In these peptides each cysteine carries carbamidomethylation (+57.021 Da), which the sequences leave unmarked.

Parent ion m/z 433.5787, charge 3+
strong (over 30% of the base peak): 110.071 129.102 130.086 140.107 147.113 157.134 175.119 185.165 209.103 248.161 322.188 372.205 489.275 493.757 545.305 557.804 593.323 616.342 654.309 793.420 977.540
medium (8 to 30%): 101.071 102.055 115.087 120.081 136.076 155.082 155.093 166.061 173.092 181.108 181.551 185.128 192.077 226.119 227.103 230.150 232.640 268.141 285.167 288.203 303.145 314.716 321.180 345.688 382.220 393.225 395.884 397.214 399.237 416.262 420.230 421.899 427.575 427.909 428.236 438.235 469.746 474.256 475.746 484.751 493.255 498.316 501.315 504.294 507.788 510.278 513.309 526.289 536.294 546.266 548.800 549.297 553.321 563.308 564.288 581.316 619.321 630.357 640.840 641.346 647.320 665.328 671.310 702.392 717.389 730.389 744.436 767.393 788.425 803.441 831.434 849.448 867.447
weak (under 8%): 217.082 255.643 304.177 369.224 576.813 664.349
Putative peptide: LAHK[Propionyl]YRPETK [90%]
Mods: propionylation on K4 | Chemical formula: C59H95N17O16 | Precursor mass error: +0.0 ppm | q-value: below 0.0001 | Taxon: Homo sapiens | Neutral mass: 1297.714 Da | Order taken from the database: P7-E8
Interpreted peaks: 102.055 imm(E), 110.071 imm(H), 129.102 y1-H2O, 130.086 y1-NH3, 136.076 imm(Y), 147.113 y1, 157.134 a2, 185.128 b2, 230.150 y2-H2O, 248.161 y2, 304.177 b3-H2O, 322.188 b3, 372.205 y8^3, 393.225 AHK[Propionyl] internal, 395.884 y9^3, 397.214 y6^2, 427.575 precursor-H2O^3, 427.909 precursor-H2O^3 M+1, 474.256 y4, 489.275 y7^2, 504.294 K[Propionyl]YR internal, 526.289 b8^2, 546.266 YRPE internal, 548.800 y8-H2O^2, 549.297 y8-H2O^2 M+1, 557.804 y8^2, 576.813 b9^2, 593.323 y9^2, 630.357 y5, 793.420 y6, 977.540 y7

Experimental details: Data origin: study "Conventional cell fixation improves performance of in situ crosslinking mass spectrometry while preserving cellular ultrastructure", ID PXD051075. Species listed for the study: Escherichia coli and Homo sapiens. Sample details: strain: A549; material: cells; treatment: no fixation; dose: 1 mM labeling reagent; time: 30 min labeling; medium: Ham's F-12K with 10% FBS. Proteolysis: trypsin. Instrument: Orbitrap Eclipse, HCD.